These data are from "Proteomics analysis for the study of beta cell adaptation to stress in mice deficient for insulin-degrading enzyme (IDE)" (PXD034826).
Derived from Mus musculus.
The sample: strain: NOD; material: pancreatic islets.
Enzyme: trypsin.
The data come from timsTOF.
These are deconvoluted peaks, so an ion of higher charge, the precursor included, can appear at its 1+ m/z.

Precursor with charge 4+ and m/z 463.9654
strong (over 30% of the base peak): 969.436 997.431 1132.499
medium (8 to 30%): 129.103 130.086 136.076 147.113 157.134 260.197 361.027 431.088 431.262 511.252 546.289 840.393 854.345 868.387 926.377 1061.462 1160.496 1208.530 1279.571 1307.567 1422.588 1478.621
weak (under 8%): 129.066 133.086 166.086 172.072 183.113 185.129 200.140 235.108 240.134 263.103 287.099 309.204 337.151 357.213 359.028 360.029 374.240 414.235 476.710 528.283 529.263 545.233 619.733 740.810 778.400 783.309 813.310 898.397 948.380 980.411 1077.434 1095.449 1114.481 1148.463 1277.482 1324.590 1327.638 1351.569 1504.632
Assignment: QHM[+15.9949]DHRHWYDRQK - medium, 80% / something unlisted - very low, 20%
Neutral mass: 1851.832 Da
Peak assignments:
| m/z | ion |
|---|---|
| 129.103 | y1-H2O+ |
| 147.113 | y1+ |
| 130.086 | y1-NH3+ |
| 1422.588 | b10+ |
| 546.289 | y4+ |
| 136.076 | Y immonium |
| 1307.567 | b9+ |
| 529.263 | y4-NH3+ |
| 528.283 | y4-H2O+ |